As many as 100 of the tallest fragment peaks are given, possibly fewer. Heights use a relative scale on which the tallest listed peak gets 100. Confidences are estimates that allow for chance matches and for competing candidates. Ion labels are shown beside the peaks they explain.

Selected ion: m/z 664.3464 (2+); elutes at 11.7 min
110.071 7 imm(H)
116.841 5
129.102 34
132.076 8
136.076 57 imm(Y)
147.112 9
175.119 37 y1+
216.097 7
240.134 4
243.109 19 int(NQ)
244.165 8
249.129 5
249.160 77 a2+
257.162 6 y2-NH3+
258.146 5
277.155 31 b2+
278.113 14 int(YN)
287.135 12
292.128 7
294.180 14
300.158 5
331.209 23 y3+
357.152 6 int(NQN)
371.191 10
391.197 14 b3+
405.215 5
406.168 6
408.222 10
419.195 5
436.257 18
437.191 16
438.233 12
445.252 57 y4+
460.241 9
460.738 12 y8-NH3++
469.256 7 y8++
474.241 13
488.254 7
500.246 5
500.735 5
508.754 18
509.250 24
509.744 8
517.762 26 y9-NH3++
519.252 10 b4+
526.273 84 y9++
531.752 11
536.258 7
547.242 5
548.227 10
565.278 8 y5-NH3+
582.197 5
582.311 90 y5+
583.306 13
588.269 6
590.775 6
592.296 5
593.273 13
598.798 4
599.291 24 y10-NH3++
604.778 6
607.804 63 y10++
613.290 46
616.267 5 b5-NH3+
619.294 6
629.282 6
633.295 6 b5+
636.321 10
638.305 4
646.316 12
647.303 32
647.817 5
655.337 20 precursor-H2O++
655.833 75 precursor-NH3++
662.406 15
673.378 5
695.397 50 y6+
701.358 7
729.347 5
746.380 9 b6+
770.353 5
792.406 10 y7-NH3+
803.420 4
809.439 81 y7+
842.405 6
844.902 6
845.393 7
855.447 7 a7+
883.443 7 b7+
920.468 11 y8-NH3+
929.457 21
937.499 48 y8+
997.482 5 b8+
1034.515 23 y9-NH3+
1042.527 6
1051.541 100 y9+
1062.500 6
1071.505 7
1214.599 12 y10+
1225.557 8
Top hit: LYNQNLHNGVR (near certain, 99%)
Modified residues: none
Molecular formula: C57H90N20O17
Calculated monoisotopic mass: 1326.6793 Da
Bonds covered: 9 of 10
Protein match: UspA domain-containing protein (Celly_3057, F0RDD2)
Organism: Cellulophaga lytica
Neutral mass: 1326.678 Da

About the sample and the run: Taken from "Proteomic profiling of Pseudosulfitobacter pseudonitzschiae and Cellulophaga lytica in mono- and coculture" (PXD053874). The study covers Cellulophaga lytica and Pseudosulfitobacter pseudonitzschiae. Sample conditions: material: cells from agar colonies; medium: RMAR agar (1.2% agar). Protease for the digest: trypsin. Run on Orbitrap Exploris 480, fragmented with HCD.